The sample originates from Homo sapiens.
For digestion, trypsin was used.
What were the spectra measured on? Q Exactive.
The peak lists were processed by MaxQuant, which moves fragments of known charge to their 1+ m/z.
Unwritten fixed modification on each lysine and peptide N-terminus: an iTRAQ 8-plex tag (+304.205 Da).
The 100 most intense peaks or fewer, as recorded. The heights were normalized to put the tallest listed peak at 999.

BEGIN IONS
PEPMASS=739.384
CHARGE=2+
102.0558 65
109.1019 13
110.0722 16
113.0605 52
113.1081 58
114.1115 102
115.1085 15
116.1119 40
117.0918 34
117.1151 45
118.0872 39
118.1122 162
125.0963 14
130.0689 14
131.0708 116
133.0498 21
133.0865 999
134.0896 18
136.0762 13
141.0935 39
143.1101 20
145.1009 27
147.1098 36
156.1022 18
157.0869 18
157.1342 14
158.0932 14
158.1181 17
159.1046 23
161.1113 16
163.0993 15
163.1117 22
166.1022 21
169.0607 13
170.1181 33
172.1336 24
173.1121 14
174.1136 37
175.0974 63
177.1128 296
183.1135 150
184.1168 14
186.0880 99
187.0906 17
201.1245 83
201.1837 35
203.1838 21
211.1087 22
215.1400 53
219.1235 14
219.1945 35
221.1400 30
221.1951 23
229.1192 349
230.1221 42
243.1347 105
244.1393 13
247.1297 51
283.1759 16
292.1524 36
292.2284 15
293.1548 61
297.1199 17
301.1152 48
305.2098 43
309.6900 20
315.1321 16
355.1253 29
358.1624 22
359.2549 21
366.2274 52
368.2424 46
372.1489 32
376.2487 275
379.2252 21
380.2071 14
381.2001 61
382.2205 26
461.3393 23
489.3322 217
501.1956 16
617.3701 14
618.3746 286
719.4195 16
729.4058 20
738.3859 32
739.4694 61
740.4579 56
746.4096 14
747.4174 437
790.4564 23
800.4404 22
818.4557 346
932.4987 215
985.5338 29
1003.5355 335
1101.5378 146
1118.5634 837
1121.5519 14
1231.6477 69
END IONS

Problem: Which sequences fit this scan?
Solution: ALEEANADLEV
How sure: 99%

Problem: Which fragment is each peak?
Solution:
247.1297: y2
376.2487: b1
489.3322: b2
618.3746: b3
747.4174: b4
818.4557: b5
932.4987: b6
1003.5355: b7
1118.5634: b8
1231.6477: b9
229.1192: y2-18
729.4058: b4-18
800.4404: b5-18
985.5338: b7-18
1101.5378: b8-17
461.3393: a2
719.4195: a4
790.4564: a5
158.0932: AN-28 internal
186.0880: AN internal
215.1400: LE-28 internal
243.1347: LE internal
297.1199: EAN-18 internal
301.1152: NAD internal
315.1321: EAN internal
358.1624: DLE internal
372.1489: ANAD internal
102.0558: immonium E
305.2098: cleaved tag
113.1081: reporter ion
114.1115: reporter ion
115.1085: reporter ion
116.1119: reporter ion
117.1151: reporter ion
118.1122: reporter ion
187.0906: AN internal 13C
230.1221: y2-18 13C
244.1393: LE internal 13C